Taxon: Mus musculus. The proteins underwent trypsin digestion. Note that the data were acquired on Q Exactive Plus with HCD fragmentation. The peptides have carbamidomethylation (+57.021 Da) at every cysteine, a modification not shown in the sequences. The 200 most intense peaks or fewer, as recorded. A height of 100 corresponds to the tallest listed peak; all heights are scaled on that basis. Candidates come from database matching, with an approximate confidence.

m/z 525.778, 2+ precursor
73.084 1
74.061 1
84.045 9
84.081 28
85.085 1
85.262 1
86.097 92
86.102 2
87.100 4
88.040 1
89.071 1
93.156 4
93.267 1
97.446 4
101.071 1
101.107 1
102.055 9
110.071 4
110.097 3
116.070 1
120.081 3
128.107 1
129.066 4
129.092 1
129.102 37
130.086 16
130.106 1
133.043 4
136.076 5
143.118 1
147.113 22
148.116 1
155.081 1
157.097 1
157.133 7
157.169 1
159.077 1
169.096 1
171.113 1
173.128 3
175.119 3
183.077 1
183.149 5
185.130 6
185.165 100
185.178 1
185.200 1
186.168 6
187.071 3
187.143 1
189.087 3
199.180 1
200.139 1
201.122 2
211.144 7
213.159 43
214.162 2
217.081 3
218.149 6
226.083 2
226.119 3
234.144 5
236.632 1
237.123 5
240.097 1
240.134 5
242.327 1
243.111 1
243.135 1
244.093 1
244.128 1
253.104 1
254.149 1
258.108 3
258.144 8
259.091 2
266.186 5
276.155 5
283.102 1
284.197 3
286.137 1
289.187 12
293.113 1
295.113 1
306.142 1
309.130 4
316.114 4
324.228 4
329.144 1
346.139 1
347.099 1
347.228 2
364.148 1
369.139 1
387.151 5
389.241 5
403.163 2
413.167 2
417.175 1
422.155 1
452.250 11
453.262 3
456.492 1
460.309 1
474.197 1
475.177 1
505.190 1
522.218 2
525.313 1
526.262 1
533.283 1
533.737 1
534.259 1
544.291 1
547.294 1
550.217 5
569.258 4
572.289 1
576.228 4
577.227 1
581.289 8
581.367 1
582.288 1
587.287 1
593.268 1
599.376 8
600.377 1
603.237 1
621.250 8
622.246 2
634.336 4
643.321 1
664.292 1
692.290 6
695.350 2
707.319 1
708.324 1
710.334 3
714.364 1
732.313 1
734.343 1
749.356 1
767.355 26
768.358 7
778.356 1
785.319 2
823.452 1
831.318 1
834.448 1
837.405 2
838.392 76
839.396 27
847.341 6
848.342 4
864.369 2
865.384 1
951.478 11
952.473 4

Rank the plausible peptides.
VLAGQ[Deamidated]EYAAK [secure, 99%]

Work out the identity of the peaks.
147.113 (y_1); 218.149 (y_2); 289.187 (y_3); 452.250 (y_4); 581.289 (y_5); 710.334 (y_6); 767.355 (y_7); 838.392 (y_8); 951.478 (y_9); 213.159 (b_2); 284.197 (b_3); 129.102 (y_1-H2O); 130.086 (y_1-NH3); 200.139 (y_2-H2O); 201.122 (y_2-NH3); 266.186 (b_3-H2O); 185.165 (a_2); 101.071 (int(AG-CO)); 129.066 (int(AG)); 157.133 (int(LA-CO)); 159.077 (int(GQ[Deamidated]-CO)); 185.130 (int(LA)); 187.071 (int(GQ[Deamidated])); 258.108 (int(AGQ[Deamidated])); 259.091 (int(Q[Deamidated]E)); 293.113 (int(EY)); 306.142 (int(YAA)); 316.114 (int(GQ[Deamidated]E)); 346.139 (int(EYA-H2O)); 364.148 (int(EYA)); 387.151 (int(AGQ[Deamidated]E)); 422.155 (int(Q[Deamidated]EY)); 84.045 (imm(E-H2O)); 84.081 (imm(K-NH3)); 86.097 (imm(L/I)); 101.107 (imm(K)); 102.055 (imm(E)); 136.076 (imm(Y)); 85.085 (imm(K-NH3) isotope); 87.100 (imm(L/I) isotope); 130.106 (y_1-H2O isotope); 148.116 (y_1 isotope); 186.168 (a_2 isotope); 214.162 (b_2 isotope); 582.288 (y_5 isotope); 768.358 (y_7 isotope); 839.396 (y_8 isotope); 952.473 (y_9 isotope)